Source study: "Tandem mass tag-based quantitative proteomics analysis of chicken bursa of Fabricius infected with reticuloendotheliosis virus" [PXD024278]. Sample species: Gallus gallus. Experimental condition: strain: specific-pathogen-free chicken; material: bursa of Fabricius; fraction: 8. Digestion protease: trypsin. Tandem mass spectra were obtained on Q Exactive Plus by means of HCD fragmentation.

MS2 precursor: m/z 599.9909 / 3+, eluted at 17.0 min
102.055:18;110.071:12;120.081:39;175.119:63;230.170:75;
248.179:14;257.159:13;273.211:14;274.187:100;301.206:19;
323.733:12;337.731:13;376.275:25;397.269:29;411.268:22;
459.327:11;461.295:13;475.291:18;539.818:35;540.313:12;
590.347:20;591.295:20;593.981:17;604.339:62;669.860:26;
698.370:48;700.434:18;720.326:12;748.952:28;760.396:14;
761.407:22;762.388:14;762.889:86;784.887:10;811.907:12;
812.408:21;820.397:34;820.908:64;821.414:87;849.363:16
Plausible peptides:
1) (+229.16)-K(+229.16)SFQEEMGEVR	very high
PTMs: a TMT 6/10/11-plex tag on the N-terminus and a TMT 6/10/11-plex tag on K1
Formula: C72[13C]8H130N18[15N]2O24S
Error: +0.7 ppm
Intensity explained: 56%
Backbone bonds with an ion: 9 of 10
Protein: Marker of proliferation Ki-67 (MKI67, A0A8V0XI12)
Residues: 1532-1542
Taxon: Gallus gallus
Observed mass: 1796.951 Da
Fragment annotation: 274.187: y_2, 762.889: b_9²⁺, 230.170: cleaved tag, 175.119: y_1, 604.339: b_6²⁺, 698.370: b_8²⁺, 120.081: F immonium, 539.818: b_5²⁺, 669.860: b_7²⁺, 411.268: b_3²⁺, 591.295: y_5, 102.055: E immonium, 475.291: b_4²⁺, 593.981: precursor-H2O³⁺, 337.731: b_2²⁺, 257.159: y_2-NH3, 720.326: y_6